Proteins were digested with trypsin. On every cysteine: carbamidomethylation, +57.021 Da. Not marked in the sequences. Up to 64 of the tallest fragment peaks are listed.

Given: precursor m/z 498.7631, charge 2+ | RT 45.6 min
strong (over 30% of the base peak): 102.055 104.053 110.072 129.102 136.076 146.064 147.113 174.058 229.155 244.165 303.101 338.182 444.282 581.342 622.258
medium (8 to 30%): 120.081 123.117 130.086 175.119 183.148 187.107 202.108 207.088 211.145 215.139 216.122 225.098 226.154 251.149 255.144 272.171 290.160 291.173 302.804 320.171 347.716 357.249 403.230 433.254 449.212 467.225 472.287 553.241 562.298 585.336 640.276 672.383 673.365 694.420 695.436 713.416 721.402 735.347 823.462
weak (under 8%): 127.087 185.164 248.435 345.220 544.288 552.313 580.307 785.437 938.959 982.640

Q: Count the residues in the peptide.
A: 8 residues.

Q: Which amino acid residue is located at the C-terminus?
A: K (lysine).

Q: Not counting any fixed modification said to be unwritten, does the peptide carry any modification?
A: Yes, this peptide carries acetylation on the N-terminus.

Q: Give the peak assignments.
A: 147.113: y1+ +K | 244.165: y2+ +P | 357.249: y3+ +L | 444.282: y4+ +S | 581.342: y5+ +H | 291.173: y5++ | 694.420: y6+ +L | 347.716: y6++ | 823.462: y7+ +E | 174.058: b1+ +(ac)-M | 303.101: b2+ +E | 553.241: b4+ +LH | 640.276: b5+ +S | 129.102: y1-H2O+ | 130.086: y1-NH3+ | 226.154: y2-H2O+ | 403.230: y7-H2O++ | 735.347: b6-H2O+ | 146.064: a1+ | 183.148: internal LP-CO | 207.088: internal HS-H2O | 211.145: internal LP | 225.098: internal HS | 251.149: internal LH | 320.171: internal LHS-H2O | 338.182: internal LHS | 467.225: internal ELHS | 102.055: immonium E | 104.053: immonium M | 110.072: immonium H

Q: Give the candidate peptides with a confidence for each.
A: (ac)-MELHSLPK
Probability correct: 99%

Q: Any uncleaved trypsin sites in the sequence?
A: No missed sites.

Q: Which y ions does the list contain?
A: y1, y2, y3, y4, y5, y6 and y7.

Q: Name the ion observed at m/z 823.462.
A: Peak m/z 823.462 -> y7+: the last 7 residues (ELHSLPK), charge 1+.